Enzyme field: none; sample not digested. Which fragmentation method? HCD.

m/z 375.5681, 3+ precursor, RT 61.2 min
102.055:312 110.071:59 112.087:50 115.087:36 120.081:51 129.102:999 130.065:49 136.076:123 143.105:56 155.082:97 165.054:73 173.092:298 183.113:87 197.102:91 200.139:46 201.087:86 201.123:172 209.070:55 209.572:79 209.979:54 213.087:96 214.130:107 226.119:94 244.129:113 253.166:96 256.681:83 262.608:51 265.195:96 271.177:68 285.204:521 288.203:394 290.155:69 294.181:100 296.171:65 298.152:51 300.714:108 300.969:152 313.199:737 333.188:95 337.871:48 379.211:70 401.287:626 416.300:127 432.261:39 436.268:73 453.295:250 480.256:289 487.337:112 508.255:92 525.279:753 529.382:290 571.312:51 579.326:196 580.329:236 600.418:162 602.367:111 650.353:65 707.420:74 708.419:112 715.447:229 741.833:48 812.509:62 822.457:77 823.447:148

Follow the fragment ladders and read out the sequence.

Precursor neutral mass is 1123.682 Da (m/z 375.5681, charge state 3+).

y series | from C-terminus | start H2O + H+ (19.018):
y2 288.203: +269.185 = a gap (could be L/I + R, in either order)
y3 401.287: +113.084 = L/I
y4 529.382: +128.095 = K
y5 600.418: +71.036 = A
y6 715.447: +115.029 = D
Last y -> MH+ (whole peptide): 409.24 = an unresolved gap

b series read N-terminus first; origin at a proton (1.007):
b2 214.130: +213.123 = a gap (could be G + R, or N + V, in either order)
b3 313.199: +99.069 = V
b5 525.279: +212.080 = a gap (could be D + P, in either order)

Joining the ladders at b 313.199 and y 715.447: 97.05 = P

That gives <213.123>VPDAKL<269.185>; these steps do not settle the rest. Any L could be I.

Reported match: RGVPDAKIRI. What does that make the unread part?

RG accounts for the 213.123 gap (calc. 213.123).
RI accounts for the 269.185 gap (calc. 269.185).
Whole peptide: calculated 1123.683 Da, measured 1123.682.

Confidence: high, 99%
Labelled peaks: 288.20 y2, 401.29 y3, 529.38 y4, 265.20 y4++, 600.42 y5, 300.71 y5++, 715.45 y6, 214.13 b2, 313.20 b3, 525.28 b5, 271.18 y2-NH3, 256.68 y4-NH3++, 197.10 b2-NH3, 296.17 b3-NH3, 508.26 b5-NH3, 285.20 a3, 200.14 int AK, 213.09 int PD, 112.09 immonium R-NH3
Probably co-isolated: AEVDKVTGRF, 3+, precursor 374.54. Ions: 201.09 b2, 379.21 y3, 480.26 y4, 579.33 y5, 707.42 y6